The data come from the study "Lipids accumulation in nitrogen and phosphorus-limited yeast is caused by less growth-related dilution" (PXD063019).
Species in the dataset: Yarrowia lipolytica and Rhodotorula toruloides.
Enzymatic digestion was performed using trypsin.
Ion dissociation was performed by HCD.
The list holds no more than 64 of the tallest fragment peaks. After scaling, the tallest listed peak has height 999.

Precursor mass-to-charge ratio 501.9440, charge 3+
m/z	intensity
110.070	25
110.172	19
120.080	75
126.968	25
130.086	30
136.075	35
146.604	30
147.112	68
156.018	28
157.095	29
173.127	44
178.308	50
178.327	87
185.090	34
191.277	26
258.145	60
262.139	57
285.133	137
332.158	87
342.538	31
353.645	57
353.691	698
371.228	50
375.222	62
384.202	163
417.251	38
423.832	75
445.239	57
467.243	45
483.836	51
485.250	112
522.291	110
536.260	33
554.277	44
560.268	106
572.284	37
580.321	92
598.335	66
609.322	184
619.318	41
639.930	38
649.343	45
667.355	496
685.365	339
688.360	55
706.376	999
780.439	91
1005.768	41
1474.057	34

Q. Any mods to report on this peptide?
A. The answer is no.

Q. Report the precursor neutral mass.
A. Multiplying (m/z − 1.00728) by 3 gives a neutral mass of 1502.810 Da.

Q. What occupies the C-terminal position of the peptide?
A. Residue: lysine (K).

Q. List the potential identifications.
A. FHVTISIPSFIDK
Conf.: near certain, 99%
Close rivals: none

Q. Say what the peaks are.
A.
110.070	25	imm H
110.172	19	?
120.080	75	imm F
126.968	25	?
130.086	30	y(1)-NH3
136.075	35	?
146.604	30	?
147.112	68	y(1)
156.018	28	?
157.095	29	int. PS-CO
173.127	44	?
178.308	50	?
178.327	87	?
185.090	34	int. PS
191.277	26	?
258.145	60	?
262.139	57	y(2)
285.133	137	b(2)
332.158	87	int. PSF
342.538	31	?
353.645	57	?
353.691	698	y(6)++
371.228	50	?
375.222	62	y(3)
384.202	163	b(3)
417.251	38	?
423.832	75	?
445.239	57	y(8)-NH3++
467.243	45	b(4)-H2O
483.836	51	?
485.250	112	b(4)
522.291	110	y(4)
536.260	33	?
554.277	44	?
560.268	106	int. PSFID
572.284	37	?
580.321	92	b(5)-H2O
598.335	66	b(5)
609.322	184	y(5)
619.318	41	?
639.930	38	?
649.343	45	?
667.355	496	b(6)-H2O
685.365	339	b(6)
688.360	55	y(6)-H2O
706.376	999	y(6)
780.439	91	b(7)-H2O
1005.768	41	?
1474.057	34	?